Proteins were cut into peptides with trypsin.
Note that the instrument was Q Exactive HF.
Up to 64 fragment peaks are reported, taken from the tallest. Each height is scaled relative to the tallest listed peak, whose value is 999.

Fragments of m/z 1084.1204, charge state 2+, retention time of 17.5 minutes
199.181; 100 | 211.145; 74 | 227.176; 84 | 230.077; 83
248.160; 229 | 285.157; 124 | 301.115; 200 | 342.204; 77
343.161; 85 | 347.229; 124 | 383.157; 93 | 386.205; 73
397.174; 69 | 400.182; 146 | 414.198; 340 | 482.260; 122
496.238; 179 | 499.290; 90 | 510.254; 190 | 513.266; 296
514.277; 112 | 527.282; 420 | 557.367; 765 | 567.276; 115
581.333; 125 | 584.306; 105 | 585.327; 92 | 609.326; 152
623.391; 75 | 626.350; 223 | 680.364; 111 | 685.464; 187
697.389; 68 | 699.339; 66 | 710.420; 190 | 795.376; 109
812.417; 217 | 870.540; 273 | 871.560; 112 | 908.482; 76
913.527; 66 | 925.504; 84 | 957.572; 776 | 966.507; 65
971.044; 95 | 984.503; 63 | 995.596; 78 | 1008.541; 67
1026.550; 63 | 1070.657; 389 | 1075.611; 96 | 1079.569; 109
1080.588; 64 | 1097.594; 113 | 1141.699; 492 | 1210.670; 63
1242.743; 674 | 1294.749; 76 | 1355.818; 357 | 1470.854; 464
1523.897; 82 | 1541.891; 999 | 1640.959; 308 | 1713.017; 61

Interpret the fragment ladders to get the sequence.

The precursor is at m/z 1084.1204, its charge is 2+, and its neutral mass is 2166.226 Da.

From the C-terminus, the y series, with water plus one proton (19.018) as its origin:
y2 248.160: +229.142 = a gap, perhaps K + T
y3 347.229: +99.069 = V
y5 557.367: +210.138 = a gap, perhaps L/I + P
y6 685.464: +128.097 = K
y8 870.540: +185.076 = a gap, perhaps A + N, or G + Q
y9 957.572: +87.032 = S
y10 1070.657: +113.085 = L/I
y11 1141.699: +71.042 = A
y12 1242.743: +101.044 = T
y13 1355.818: +113.075 = L/I
y14 1470.854: +115.036 = D
y15 1541.891: +71.037 = A
y16 1640.959: +99.068 = V
Delta (MH+ - last y): 526.27 = a gap that this step does not resolve

Start at 1.007 (a proton) and follow the b series from the N-terminus:
b2 227.176: +226.169 = a gap consistent with L/I + L/I
b3 342.204: +115.028 = D
b5 527.282: +185.078 = a gap, perhaps A + N, or G + Q
b6 626.350: +99.068 = V
b7 697.389: +71.039 = A
b8 812.417: +115.028 = D
b9 925.504: +113.087 = L/I
b10 1026.550: +101.046 = T
b11 1097.594: +71.044 = A
b12 1210.670: +113.076 = L/I

Together the steps give [gap 226.169]D[gap 185.078]VADLTALS[gap 185.076]K[gap 210.138]V[gap 229.142], with each open stretch written as its mass. L stands for leucine or isoleucine, which have the same mass.

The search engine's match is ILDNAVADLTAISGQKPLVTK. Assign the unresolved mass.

226.169 = IL (calculated 226.168)
185.078 = NA (calculated 185.080)
185.076 = GQ (calculated 185.080)
210.138 = PL (calculated 210.137)
229.142 = TK (calculated 229.143)
Its calculated mass is 2166.226 Da, and the precursor gives 2166.226.

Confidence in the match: confident
Annotated peaks: y2 = 248.160, y3 = 347.229, y5 = 557.367, y6 = 685.464, y8 = 870.540, y9 = 957.572, y10 = 1070.657, y11 = 1141.699, y12 = 1242.743, y13 = 1355.818, y14 = 1470.854, y15 = 1541.891, y16 = 1640.959, y18++ = 913.527, y19++ = 971.044, b2 = 227.176, b3 = 342.204, b5 = 527.282, b6 = 626.350, b7 = 697.389, b8 = 812.417, b9 = 925.504, b10 = 1026.550, b11 = 1097.594, b12 = 1210.670, y15-H2O = 1523.897, b5-NH3 = 510.254, b6-NH3 = 609.326, b7-NH3 = 680.364, b9-NH3 = 908.482, b10-H2O = 1008.541, b11-H2O = 1079.569, a2 = 199.181, a5 = 499.290, parent-NH3++ = 1075.611, internal PL = 211.145, internal DN = 230.077, internal NAV = 285.157, internal DNA = 301.115, internal LDN = 343.161, internal ISGQ = 386.205, internal DNAV = 400.182, internal LDNA = 414.198